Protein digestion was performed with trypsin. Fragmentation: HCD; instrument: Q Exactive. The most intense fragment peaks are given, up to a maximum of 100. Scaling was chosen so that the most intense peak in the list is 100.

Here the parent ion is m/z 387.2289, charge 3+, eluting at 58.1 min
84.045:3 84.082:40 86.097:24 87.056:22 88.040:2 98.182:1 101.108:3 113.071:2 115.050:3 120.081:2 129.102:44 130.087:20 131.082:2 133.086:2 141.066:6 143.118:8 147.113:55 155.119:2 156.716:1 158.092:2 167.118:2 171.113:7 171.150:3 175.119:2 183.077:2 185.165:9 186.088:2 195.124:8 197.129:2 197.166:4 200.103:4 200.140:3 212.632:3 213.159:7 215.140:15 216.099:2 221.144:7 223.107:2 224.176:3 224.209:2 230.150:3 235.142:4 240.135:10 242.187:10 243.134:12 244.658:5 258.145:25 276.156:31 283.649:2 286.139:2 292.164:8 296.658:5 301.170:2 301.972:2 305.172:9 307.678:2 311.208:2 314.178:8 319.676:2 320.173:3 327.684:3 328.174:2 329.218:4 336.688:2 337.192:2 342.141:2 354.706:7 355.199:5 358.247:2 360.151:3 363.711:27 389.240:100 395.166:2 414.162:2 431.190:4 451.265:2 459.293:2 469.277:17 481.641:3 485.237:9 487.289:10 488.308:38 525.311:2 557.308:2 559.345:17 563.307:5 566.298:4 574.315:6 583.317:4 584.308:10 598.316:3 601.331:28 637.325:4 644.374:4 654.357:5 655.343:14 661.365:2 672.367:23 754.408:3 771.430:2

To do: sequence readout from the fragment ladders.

The precursor at m/z 387.2289 with charge 3+ has a neutral mass of 1158.665 Da.

Stepping through the y ions from the C-terminus, beginning from water plus a proton (19.018):
y1 147.113: +128.095 = K
y2 276.156: +129.043 = E
y3 389.240: +113.084 = L/I
y4 488.308: +99.068 = V
y5 559.345: +71.037 = A
End of the y ladder to MH+: 600.33 = an unread stretch

From a start of one proton (1.007), the b ions read from the N-terminal end:
b2 242.187: +241.180 = a gap (could be K + L/I, in either order)
b3 329.218: +87.031 = S
b5 487.289: +158.071 = a gap (could be A + S, or G + T, in either order)
b6 601.331: +114.042 = N
b7 672.367: +71.036 = A
b8 771.430: +99.063 = V
Last b ion to whole peptide (MH+, less water): 370.23 = an unread stretch

Combined: <gap 241.180>S<gap 158.071>NAVLEK. These steps give only the mass of each gap. L is written for L/I.

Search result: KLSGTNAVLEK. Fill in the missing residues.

- KL: calculated 241.179, observed 241.180
- GT: calculated 158.069, observed 158.071
Calculated mass 1158.661 Da; observed 1158.665 Da.

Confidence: confident
Peak assignments: E-H2O immonium (84.045), K-NH3 immonium (84.082), L/I immonium (86.097), N immonium (87.056), a_1 (101.108), y_1-H2O (129.102), y_1-NH3 (130.087), int(AV-CO) (143.118), y_1 (147.113), int(NA-CO) (158.092), int(AV) (171.113), int(VL-CO) (185.165), int(NA) (186.088), y_3(2+) (195.124), int(VL) (213.159), int(LE-CO) (215.140), int(TN) (216.099), b_2-H2O (224.176), b_5-H2O(2+) (235.142), b_2 (242.187), int(LE) (243.134), y_4(2+) (244.658), y_2-H2O (258.145), y_2 (276.156), b_6-H2O(2+) (292.164), b_6(2+) (301.170), b_3-H2O (311.208), b_7-H2O(2+) (327.684), b_7-NH3(2+) (328.174), b_3 (329.218), b_7(2+) (336.688), int(SGTN) (360.151), y_3 (389.240), a_5 (459.293), b_5-H2O (469.277), b_5 (487.289), y_4 (488.308), y_5 (559.345), b_6-H2O (583.317), b_6-NH3 (584.308), b_6 (601.331), a_7 (644.374), b_7-H2O (654.357), b_7-NH3 (655.343), b_7 (672.367), b_8-NH3 (754.408), b_8 (771.430)